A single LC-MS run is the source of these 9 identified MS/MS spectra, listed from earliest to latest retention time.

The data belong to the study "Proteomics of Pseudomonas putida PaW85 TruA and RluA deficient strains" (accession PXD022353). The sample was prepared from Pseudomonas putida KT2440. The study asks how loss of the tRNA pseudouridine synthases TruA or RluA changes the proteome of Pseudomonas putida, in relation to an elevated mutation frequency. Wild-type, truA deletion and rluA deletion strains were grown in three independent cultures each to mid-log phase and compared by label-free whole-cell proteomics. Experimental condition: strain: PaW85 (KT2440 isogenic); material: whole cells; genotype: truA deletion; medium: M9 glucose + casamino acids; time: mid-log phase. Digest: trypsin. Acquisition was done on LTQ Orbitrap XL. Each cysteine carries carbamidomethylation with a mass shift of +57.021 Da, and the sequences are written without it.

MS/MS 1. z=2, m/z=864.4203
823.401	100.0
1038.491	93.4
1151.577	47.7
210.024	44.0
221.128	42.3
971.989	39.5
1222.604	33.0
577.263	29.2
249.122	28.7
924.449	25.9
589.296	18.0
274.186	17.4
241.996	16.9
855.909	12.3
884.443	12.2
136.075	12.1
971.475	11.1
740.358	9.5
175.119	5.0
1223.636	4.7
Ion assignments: {"175.119": "y1", "274.186": "y2", "589.296": "y5", "823.401": "y7", "924.449": "y8", "1038.491": "y9", "1151.577": "y10", "1222.604": "y11", "740.358": "y13++", "249.122": "b2", "577.263": "b5", "221.128": "a2", "855.909": "precursor-NH3++"}
Assignment: TFEQAINTPHGEEVR, high
Modified residues: none; Formula: C74H114N22O26; Error: -0.8 ppm; Neutral mass: 1726.826 Da

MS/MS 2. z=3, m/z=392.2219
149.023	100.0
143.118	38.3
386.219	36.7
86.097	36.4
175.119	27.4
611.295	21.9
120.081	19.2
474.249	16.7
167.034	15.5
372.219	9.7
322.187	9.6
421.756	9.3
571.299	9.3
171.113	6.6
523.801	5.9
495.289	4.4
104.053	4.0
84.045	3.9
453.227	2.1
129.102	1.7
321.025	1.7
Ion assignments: {"175.119": "y1", "474.249": "y4", "372.219": "y6++", "421.756": "y7++", "495.289": "y8++", "523.801": "y9++", "571.299": "b5-NH3", "386.219": "precursor-H2O+++", "84.045": "imm. Q-NH3", "86.097": "imm. L/I", "104.053": "imm. M", "120.081": "imm. F"}
Assignment: QGFVRLPAMR, high
Modified residues: none; Formula: C52H87N17O12S; Error: -0.2 ppm; Neutral mass: 1173.644 Da

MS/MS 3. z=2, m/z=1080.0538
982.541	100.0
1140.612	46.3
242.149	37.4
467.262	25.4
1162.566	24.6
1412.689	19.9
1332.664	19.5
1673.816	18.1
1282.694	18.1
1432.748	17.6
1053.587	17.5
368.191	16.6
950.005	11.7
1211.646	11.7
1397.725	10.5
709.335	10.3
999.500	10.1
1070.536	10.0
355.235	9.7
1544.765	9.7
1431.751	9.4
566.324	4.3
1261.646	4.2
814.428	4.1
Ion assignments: {"982.541": "y9", "1053.587": "y10", "1140.612": "y11", "1211.646": "y12", "1282.694": "y13", "1397.725": "y14", "1544.765": "y15", "1673.816": "y16", "242.149": "int(QI)", "355.235": "int(IQL)"}
Assignment: LTTGIEFDAASAPGNQIQLGR, fairly high
Modified residues: none; Formula: C93H151N27O32; Error: -4.1 ppm; Neutral mass: 2158.093 Da

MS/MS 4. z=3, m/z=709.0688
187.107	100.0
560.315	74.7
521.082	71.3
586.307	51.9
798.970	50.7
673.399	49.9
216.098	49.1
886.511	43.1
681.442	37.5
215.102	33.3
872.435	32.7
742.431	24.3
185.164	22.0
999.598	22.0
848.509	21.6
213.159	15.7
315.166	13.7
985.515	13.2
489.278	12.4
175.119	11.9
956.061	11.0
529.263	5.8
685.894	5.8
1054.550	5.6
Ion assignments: {"175.119": "y1", "489.278": "y4", "560.315": "y5", "673.399": "y6", "886.511": "y8", "999.598": "y9", "685.894": "y12++", "742.431": "y13++", "798.970": "y14++", "848.509": "y15++", "956.061": "y17++", "215.102": "b2", "529.263": "b5", "187.107": "a2", "185.164": "int(VL-CO)", "213.159": "int(VL)", "216.098": "int(SQ)", "315.166": "int(VSQ)"}
Assignment: DVSQVLLNEKINVLAVNTR, high
Modified residues: none; Formula: C92H161N27O30; Error: -2.7 ppm; Neutral mass: 2124.185 Da

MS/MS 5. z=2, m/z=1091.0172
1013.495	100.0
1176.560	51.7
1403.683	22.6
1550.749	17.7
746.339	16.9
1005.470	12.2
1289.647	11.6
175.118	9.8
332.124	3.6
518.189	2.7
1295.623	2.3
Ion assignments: {"175.118": "y1", "746.339": "y7", "1013.495": "y10", "1176.560": "y11", "1289.647": "y12", "1403.683": "y13", "1550.749": "y14", "332.124": "b3", "518.189": "b5", "1005.470": "b9"}
Assignment: AMEADLFNLYPAVGEVNGDR, fairly high
Modified residues: none; Formula: C95H145N25O32S; Error: -0.4 ppm; Neutral mass: 2180.020 Da

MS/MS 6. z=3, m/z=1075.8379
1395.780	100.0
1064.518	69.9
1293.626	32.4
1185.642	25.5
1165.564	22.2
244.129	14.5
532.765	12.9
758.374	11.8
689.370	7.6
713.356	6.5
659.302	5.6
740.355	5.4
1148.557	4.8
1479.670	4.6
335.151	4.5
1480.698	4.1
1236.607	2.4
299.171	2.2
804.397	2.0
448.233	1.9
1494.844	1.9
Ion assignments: {"335.151": "y2", "448.233": "y3", "689.370": "y5", "804.397": "y6", "1064.518": "y8", "532.765": "y8++", "1165.564": "y9", "1236.607": "y10", "1293.626": "y11", "740.355": "y12++", "244.129": "b3", "713.356": "b7", "1148.557": "y9-NH3", "299.171": "int(QIG)"}
Assignment: SVGMPQIGAQTLTESDMWGATPYDQLLCR, fairly high
Modified residues: only the fixed ones; Formula: C138H217N37O46S3; Error: -0.7 ppm; Neutral mass: 3224.492 Da

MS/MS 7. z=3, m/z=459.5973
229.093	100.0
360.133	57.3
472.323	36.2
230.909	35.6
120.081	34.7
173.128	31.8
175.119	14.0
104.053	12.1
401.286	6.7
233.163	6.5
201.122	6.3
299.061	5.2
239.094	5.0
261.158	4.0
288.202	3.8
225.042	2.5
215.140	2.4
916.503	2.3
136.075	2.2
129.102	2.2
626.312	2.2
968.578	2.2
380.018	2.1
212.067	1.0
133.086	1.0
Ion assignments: {"175.119": "y1", "288.202": "y2", "401.286": "y3", "472.323": "y4", "916.503": "y8", "201.122": "b2", "173.128": "a2", "120.081": "imm. F"}
Assignment: SLFIDDTLAILR, high
Modified residues: none; Formula: C63H105N15O19; Error: -0.8 ppm; Neutral mass: 1375.770 Da

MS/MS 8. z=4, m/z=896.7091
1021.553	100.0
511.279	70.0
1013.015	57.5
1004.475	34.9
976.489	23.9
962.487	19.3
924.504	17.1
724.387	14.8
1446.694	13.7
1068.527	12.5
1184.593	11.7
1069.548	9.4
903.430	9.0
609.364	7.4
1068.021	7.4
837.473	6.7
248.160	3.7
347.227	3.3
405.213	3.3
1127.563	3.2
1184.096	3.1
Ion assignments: {"248.160": "y2", "347.227": "y3", "609.364": "y5", "724.387": "y6", "837.473": "y7", "924.504": "y8", "1021.553": "y9", "511.279": "y9++", "962.487": "y18++", "1013.015": "y19++", "1069.548": "y20++", "1184.096": "y22++", "976.489": "b9", "1446.694": "b13", "405.213": "int(AIGY)"}
Assignment: LAIGYTLDELQNDITGGRTPASFEPSIDYVVTK, fairly high
Modified residues: none; Formula: C160H251N39O54; Error: -0.6 ppm; Neutral mass: 3582.807 Da

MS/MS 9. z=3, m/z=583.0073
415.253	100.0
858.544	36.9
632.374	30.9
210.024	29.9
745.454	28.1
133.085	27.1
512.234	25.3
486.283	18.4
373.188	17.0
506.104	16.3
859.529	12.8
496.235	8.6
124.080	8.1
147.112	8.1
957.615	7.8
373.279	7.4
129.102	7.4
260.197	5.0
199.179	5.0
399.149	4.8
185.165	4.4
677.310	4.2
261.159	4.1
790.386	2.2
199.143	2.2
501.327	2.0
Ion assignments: {"147.112": "y1", "260.197": "y2", "373.279": "y3", "501.327": "y4", "632.374": "y5", "745.454": "y6", "858.544": "y7", "957.615": "y8", "677.310": "b6", "790.386": "b7", "129.102": "y1-H2O", "399.149": "b4-H2O", "512.234": "b5-H2O", "373.188": "int(IMQ)"}
Assignment: ETADLFLVLIMQLLK, high
Modified residues: none; Formula: C82H139N17O22S; Error: -0.0 ppm; Neutral mass: 1746.000 Da